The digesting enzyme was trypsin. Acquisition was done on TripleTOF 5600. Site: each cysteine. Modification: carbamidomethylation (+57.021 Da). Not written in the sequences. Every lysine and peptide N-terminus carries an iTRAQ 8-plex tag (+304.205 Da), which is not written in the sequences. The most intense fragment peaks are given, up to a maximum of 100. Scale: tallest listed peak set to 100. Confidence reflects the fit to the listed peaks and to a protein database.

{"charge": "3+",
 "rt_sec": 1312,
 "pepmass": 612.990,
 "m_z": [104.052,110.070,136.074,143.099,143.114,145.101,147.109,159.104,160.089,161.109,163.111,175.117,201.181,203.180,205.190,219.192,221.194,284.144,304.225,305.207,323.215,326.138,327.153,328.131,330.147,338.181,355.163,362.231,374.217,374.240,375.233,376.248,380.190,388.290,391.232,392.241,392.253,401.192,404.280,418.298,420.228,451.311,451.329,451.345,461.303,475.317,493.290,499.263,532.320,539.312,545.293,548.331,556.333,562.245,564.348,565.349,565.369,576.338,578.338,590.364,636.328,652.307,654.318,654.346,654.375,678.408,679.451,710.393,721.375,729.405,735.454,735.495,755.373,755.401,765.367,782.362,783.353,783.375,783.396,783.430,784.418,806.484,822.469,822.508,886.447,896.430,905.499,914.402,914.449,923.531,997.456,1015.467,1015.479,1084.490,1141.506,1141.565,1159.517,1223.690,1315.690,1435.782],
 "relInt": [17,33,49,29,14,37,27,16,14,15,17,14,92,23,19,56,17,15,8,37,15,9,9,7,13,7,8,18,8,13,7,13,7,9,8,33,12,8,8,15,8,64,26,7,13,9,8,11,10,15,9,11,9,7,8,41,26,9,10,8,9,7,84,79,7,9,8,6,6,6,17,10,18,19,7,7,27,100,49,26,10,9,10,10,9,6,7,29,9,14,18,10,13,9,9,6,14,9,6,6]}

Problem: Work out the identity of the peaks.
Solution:
ion	m/z
immonium M	104.052
b1	392.241
y1	451.311
b2	539.312
y2-NH3	548.331
y2	565.369
b3-H2O	636.328
b3	654.346
y4	735.454
b4-H2O	765.367
b4	783.375
y5	822.508
b5-H2O	896.430
b5	914.402
y6	923.531
b6-H2O	997.456
b6	1015.467
b7-H2O	1084.490
b8-H2O	1141.506
b8	1159.517

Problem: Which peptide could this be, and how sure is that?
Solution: SFDEMTSGLNK [near certain, 99%]